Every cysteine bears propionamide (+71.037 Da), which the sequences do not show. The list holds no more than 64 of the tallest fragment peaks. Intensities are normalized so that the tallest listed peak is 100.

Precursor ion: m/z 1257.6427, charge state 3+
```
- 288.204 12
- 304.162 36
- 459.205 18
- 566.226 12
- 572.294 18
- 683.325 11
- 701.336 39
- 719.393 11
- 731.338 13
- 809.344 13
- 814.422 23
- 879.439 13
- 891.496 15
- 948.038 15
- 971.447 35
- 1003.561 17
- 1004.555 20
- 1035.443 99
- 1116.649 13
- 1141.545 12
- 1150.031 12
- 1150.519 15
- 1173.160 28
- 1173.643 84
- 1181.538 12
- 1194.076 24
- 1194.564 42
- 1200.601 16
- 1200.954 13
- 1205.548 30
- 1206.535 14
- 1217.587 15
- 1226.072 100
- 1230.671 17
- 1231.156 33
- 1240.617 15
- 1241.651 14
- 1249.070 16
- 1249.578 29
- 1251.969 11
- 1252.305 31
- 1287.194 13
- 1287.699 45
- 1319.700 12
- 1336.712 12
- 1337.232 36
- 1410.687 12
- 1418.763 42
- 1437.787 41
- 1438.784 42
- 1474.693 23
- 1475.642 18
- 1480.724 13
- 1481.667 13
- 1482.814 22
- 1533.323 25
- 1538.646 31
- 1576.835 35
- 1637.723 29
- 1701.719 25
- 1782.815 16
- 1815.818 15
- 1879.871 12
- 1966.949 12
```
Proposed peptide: TAADNFSTQYVLDGSGHILSQKPSHLGQGTTVTALR, probability 0.60
Identified fragments: 288.204 [y_2], 1003.561 [y_10], 1116.649 [y_11], 1437.787 [y_14], 719.393 [y_14^2+], 1173.160 [y_23^2+], 1230.671 [y_24^2+], 1287.194 [y_25^2+], 1336.712 [y_26^2+], 1251.969 [parent-NH3^3+], 1252.305 [parent-NH3^3+ isotope], 1438.784 [y_14 isotope]

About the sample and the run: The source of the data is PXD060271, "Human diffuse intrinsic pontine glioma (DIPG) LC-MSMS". Taxon: Homo sapiens. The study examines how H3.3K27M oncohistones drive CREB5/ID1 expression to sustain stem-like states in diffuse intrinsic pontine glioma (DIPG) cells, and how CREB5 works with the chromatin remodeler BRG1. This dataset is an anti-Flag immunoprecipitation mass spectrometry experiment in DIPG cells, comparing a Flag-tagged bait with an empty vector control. Proteolytic enzyme: trypsin. Which instrument and fragmentation? Q Exactive HF and HCD.